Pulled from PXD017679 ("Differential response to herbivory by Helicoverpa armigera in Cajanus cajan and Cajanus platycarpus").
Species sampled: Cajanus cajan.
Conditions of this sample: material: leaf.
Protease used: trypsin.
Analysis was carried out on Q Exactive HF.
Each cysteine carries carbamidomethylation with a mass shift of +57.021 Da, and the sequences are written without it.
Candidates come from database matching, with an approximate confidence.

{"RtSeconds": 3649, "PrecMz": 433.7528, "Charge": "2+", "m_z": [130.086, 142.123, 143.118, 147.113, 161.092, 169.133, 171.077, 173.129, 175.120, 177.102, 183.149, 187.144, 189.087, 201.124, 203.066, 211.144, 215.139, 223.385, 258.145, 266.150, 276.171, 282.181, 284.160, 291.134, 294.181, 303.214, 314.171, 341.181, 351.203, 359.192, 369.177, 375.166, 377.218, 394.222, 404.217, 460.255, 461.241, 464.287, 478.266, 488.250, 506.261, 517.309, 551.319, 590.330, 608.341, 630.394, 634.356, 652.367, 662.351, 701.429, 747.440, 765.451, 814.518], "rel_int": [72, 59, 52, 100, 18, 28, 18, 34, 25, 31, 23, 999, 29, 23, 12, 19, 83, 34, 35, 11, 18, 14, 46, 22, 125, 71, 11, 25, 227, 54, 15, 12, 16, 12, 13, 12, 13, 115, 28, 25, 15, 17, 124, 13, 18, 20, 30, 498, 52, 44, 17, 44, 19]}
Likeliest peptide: TLTSLGFK
Estimated confidence: very strong, 99%
PTMs: none
Molecular formula: C40H67N9O12
Organism: Cajanus cajan
Observed mass: 865.491 Da
Stretches of unproven order: none
Identified fragments: 147.11 y1 +K; 294.18 y2 +F; 351.20 y3 +G; 464.29 y4 +L; 551.32 y5 +S; 652.37 y6 +T; 765.45 y7 +L; 215.14 b2 +TL; 130.09 y1-17; 276.17 y2-18; 634.36 y6-18; 747.44 y7-18; 187.14 a2; 161.09 internal-TS-28; 171.08 internal-TS-18; 173.13 internal-SL-28; 189.09 internal-TS; 201.12 internal-SL; 258.15 internal-SLG; 359.19 internal-TSLG